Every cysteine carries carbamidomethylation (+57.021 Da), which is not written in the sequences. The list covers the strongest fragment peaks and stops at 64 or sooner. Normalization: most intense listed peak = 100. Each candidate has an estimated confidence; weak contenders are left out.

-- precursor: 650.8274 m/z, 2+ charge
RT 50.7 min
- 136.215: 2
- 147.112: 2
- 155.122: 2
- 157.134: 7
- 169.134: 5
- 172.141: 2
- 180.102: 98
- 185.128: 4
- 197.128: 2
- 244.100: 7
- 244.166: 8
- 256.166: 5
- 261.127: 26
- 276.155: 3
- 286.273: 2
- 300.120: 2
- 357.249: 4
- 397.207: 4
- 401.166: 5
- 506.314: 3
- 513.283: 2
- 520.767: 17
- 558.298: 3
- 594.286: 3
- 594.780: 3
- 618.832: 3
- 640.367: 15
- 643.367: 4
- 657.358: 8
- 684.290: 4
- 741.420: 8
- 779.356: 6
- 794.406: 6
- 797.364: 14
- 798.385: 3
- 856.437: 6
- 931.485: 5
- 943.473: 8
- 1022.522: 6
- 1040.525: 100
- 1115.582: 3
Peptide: IM(+15.99)PSDTPGELPK (0.99)
Modified residues: oxidation on M2
Calculated monoisotopic mass: 1299.6381 Da
Matched intensity: 52%
Cleavages seen: 9 of 11
Precursor neutral mass: 1299.640 Da
Fragment annotation: 147.112 -> y1 | 197.128 -> b2-CH4SO | 244.166 -> y2 | 261.127 -> b2 | 300.120 -> int(PSD) | 357.249 -> y3 | 397.207 -> int(PGEL) | 401.166 -> int(PSDT) | 520.767 -> y10^2+ | 594.286 -> y11^2+ | 640.367 -> y6 | 741.420 -> y7 | 856.437 -> y8 | 943.473 -> y9 | 1022.522 -> y10-H2O | 1040.525 -> y10

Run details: Species in the dataset: Ramazzottius varieornatus and Hypsibius exemplaris. Proteolysis was carried out with trypsin. Setup: Orbitrap Exploris 480, HCD.